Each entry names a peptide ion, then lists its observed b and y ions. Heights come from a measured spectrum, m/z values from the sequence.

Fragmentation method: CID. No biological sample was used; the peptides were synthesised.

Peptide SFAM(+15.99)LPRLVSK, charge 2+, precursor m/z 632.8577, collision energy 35
234.14/19 <y2>
235.11/14 <b2>
306.14/14 <b3>
333.21/5 <y3>
350.23/2 <y6++>
410.21/5 <b7++>
446.30/6 <y4>
453.18/20 <b4>
466.75/8 <b8++>
480.29/16 <y8++>
515.81/73 <y9++>
516.29/73 <b9++>
559.80/5 <b10++>
566.26/14 <b5>
589.34/9 <y10++>
602.40/17 <y5>
663.32/2 <b6>
699.45/100 <y6>
812.54/35 <y7>
819.42/6 <b7>
932.50/10 <b8>
959.57/16 <y8>
1030.61/18 <y9>
1031.57/67 <b9>
1118.60/22 <b10>
1177.68/1 <y10>

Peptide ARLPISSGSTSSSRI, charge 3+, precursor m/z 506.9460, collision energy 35
171.12/1 <b3++>
188.12/1 <y3++>
219.64/1 <b4++>
228.15/1 <b2>
231.64/2 <y4++>
275.15/1 <y5++>
276.19/1 <b5++>
288.20/3 <y2>
319.70/2 <b6++>
325.68/6 <y6++>
341.23/2 <b3>
363.22/4 <b7++>
369.19/4 <y7++>
375.24/13 <y3>
391.73/5 <b8++>
397.70/3 <y8++>
435.25/21 <b9++>
438.28/1 <b4>
441.22/9 <y9++>
462.27/28 <y4>
484.74/8 <y10++>
485.77/38 <b10++>
529.29/28 <b11++>
541.28/1 <y11++>
549.30/40 <y5>
551.37/8 <b5>
572.80/17 <b12++>
616.32/4 <b13++>
638.40/7 <b6>
646.35/1 <y13++>
650.35/10 <y6>
694.37/100 <b14++>
724.40/1 <y14++>
725.43/5 <b7>
737.38/4 <y7>
782.45/4 <b8>
794.40/2 <y8>
869.48/3 <b9>
881.43/1 <y9>
968.46/1 <y10>
970.53/1 <b10>
1057.56/1 <b11>

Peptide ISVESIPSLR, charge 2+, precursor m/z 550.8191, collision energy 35
175.12/1 <y1>
201.12/6 <b2>
288.20/1 <y2>
300.19/2 <b3>
375.24/3 <y3>
401.23/4 <y7++>
429.23/12 <b4>
450.76/21 <y8++>
472.29/100 <y4>
494.28/2 <y9++>
516.27/6 <b5>
585.37/16 <y5>
629.35/20 <b6>
672.40/39 <y6>
726.40/1 <b7>
801.45/30 <y7>
813.44/1 <b8>
900.51/18 <y8>
926.52/1 <b9>
987.55/6 <y9>

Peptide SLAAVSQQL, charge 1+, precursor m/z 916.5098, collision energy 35
260.16/2 <y2>
272.16/1 <b3>
343.20/3 <b4>
388.22/5 <y3>
442.27/20 <b5>
475.25/22 <y4>
529.30/5 <b6>
574.32/10 <y5>
645.36/9 <y6>
657.36/23 <b7>
716.39/11 <y7>
785.42/100 <b8>

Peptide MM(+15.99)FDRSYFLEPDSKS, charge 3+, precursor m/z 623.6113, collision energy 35
218.61/1 <y4++>
234.14/2 <y2>
267.13/7 <y5++>
279.08/6 <b2>
321.18/15 <y3>
331.65/1 <y6++>
349.14/1 <b5++>
388.20/3 <y7++>
392.66/2 <b6++>
426.15/2 <b3>
436.20/3 <y4>
461.73/8 <y8++>
474.19/13 <b7++>
533.26/100 <y5>
541.18/5 <b4>
543.26/6 <y9++>
547.73/18 <b8++>
586.78/4 <y10++>
604.27/19 <b9++>
662.30/25 <y6>
664.83/3 <y11++>
668.79/76 <b10++>
697.28/3 <b5>
717.32/2 <b11++>
722.34/6 <y12++>
774.83/6 <b12++>
775.38/31 <y7>
784.31/4 <b6>
795.88/66 <y13++>
818.34/12 <b13++>
869.39/15 <y14++>
882.39/7 <b14++>
922.45/15 <y8>
947.38/19 <b7>
1085.52/1 <y9>
1094.44/14 <b8>
1172.55/1 <y10>
1207.53/7 <b9>
1328.65/1 <y11>
1336.57/7 <b10>

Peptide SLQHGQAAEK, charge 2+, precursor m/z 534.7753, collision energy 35
201.12/11 <b2>
262.13/1 <b5++>
273.65/1 <y5++>
276.16/7 <y2>
302.16/1 <y6++>
326.16/1 <b6++>
329.18/6 <b3>
347.19/8 <y3>
370.69/19 <y7++>
397.20/1 <b8++>
418.23/21 <y4>
434.72/18 <y8++>
461.72/3 <b9++>
466.24/23 <b4>
491.26/15 <y9++>
523.26/9 <b5>
546.29/6 <y5>
603.31/77 <y6>
651.32/13 <b6>
722.36/17 <b7>
740.37/100 <y7>
793.40/16 <b8>
868.43/16 <y8>
922.44/28 <b9>
981.51/1 <y9>

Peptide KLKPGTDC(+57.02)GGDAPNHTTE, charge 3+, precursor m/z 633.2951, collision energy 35
234.17/1 <b4++>
242.19/13 <b2>
244.11/1 <y4++>
249.11/15 <y2>
262.68/1 <b5++>
301.13/2 <y5++>
313.21/1 <b6++>
349.66/10 <y6++>
350.16/9 <y3>
370.28/67 <b3>
370.72/67 <b7++>
385.18/5 <y7++>
442.69/6 <y8++>
450.73/11 <b8++>
467.33/3 <b4>
471.20/4 <y9++>
479.24/7 <b9++>
487.21/14 <y4>
507.76/13 <b10++>
524.36/4 <b5>
565.27/83 <b11++>
579.73/23 <y11++>
600.79/42 <b12++>
601.26/54 <y5>
625.40/11 <b6>
637.24/1 <y12++>
649.31/2 <b13++>
698.31/67 <y6>
706.34/16 <b14++>
716.28/4 <y14++>
740.43/34 <b7>
764.80/100 <y15++>
769.35/53 <y7>
774.86/58 <b15++>
825.39/72 <b16++>
828.85/31 <y16++>
875.91/35 <b17++>
884.37/11 <y8>
885.39/73 <y17++>
900.46/4 <b8>
941.40/10 <y9>
957.48/2 <b9>
998.42/19 <y10>
1014.50/2 <b10>
1129.53/4 <b11>
1158.45/23 <y11>
1200.57/3 <b12>
1273.47/1 <y12>
1297.62/1 <b13>
1411.66/1 <b14>
1431.54/1 <y14>
1528.60/1 <y15>

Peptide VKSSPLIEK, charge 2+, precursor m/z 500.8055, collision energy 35
147.11/1 <y1>
228.17/14 <b2>
250.15/1 <b5++>
276.16/2 <y2>
300.19/1 <y5++>
315.20/2 <b3>
343.71/1 <y6++>
389.24/1 <y3>
402.23/1 <b4>
427.75/1 <b8++>
451.27/21 <y8++>
599.38/5 <y5>
612.37/1 <b6>
686.41/11 <y6>
725.46/3 <b7>
773.44/100 <y7>
854.50/3 <b8>
901.54/1 <y8>

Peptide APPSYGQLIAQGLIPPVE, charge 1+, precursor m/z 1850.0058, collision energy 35
554.32/1 <y5>
573.27/1 <b6>
667.40/1 <y6>
701.33/1 <b7>
724.42/1 <y7>
814.41/2 <b8>
852.48/1 <y8>
923.52/1 <y9>
927.49/6 <b9>
998.53/2 <b10>
1036.60/1 <y10>
1126.59/4 <b11>
1149.69/1 <y11>
1183.61/1 <b12>
1296.69/12 <b13>
1334.77/1 <y13>
1409.78/100 <b14>
1506.83/1 <b15>
1603.88/1 <b16>
1681.92/1 <y16>
1702.95/4 <b17>
1778.97/1 <y17>

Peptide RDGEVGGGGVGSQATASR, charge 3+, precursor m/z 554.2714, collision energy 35
175.12/3 <y1>
217.62/1 <y4++>
253.14/1 <y5++>
262.15/19 <y2>
272.14/1 <b2>
279.14/1 <b5++>
317.17/5 <y6++>
329.16/1 <b3>
333.19/31 <y3>
336.16/1 <b7++>
360.69/5 <y7++>
364.67/2 <b8++>
389.20/16 <y8++>
393.18/15 <b9++>
434.24/54 <y4>
438.73/8 <y9++>
442.71/100 <b10++>
458.20/8 <b4>
467.24/4 <y10++>
471.23/23 <b11++>
495.75/2 <y11++>
505.27/44 <y5>
514.74/14 <b12++>
524.26/4 <y12++>
557.27/1 <b5>
578.77/30 <b13++>
602.31/1 <y14++>
614.29/43 <b6>
633.33/12 <y6>
664.81/30 <b15++>
666.83/1 <y15++>
671.31/4 <b7>
695.34/1 <y16++>
700.33/43 <b16++>
720.36/16 <y7>
728.33/5 <b8>
743.85/17 <b17++>
752.85/1 <y17++>
777.38/88 <y8>
785.35/40 <b9>
876.45/2 <y9>
884.42/28 <b10>
933.47/1 <y10>
941.44/4 <b11>
990.50/1 <y11>
1028.48/2 <b12>
1156.53/1 <b13>